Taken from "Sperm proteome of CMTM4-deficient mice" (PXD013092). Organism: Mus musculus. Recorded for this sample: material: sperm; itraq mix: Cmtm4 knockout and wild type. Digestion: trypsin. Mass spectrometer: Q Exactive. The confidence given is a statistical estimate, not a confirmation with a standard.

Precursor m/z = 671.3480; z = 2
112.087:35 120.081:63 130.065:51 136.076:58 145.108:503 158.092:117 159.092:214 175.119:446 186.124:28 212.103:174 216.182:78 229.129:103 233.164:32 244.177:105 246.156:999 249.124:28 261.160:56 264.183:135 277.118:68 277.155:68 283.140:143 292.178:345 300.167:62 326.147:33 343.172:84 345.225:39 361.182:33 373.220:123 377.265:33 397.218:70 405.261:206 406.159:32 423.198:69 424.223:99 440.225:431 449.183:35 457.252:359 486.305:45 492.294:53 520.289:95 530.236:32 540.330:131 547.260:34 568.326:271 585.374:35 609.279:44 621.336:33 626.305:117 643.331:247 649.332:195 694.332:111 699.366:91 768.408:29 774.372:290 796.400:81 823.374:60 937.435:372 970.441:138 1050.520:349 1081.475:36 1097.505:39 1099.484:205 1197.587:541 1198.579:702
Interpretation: [+144.1021]-FLYMWPNAR (firm)
Cleavages seen: 7 of 8 | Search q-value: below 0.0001 | Protein: Methylcrotonoyl-CoA carboxylase beta chain, mitochondrial (Mccc2, Q3ULD5) | Protein's organism: Mus musculus | Neutral mass: 1340.681 Da | Order taken from the database: P6-N7
Identified fragments:
| m/z | ion |
|---|---|
| 112.087 | imm. R-17 |
| 120.081 | imm. F |
| 136.076 | imm. Y |
| 145.108 | tag ion |
| 158.092 | y1-17 |
| 159.092 | imm. W |
| 175.119 | y1 |
| 212.103 | int(PN) |
| 229.129 | y4(2+) |
| 246.156 | y2 |
| 264.183 | a1 |
| 277.155 | int(LY) |
| 283.140 | int(PNA) |
| 292.178 | b1 |
| 343.172 | y3-17 |
| 377.265 | a2 |
| 405.261 | b2 |
| 440.225 | y4-17 |
| 457.252 | y4 |
| 540.330 | a3 |
| 568.326 | b3 |
| 626.305 | y5-17 |
| 643.331 | y5 |
| 699.366 | b4 |
| 774.372 | y6 |
| 937.435 | y7 |
| 1050.520 | y8 |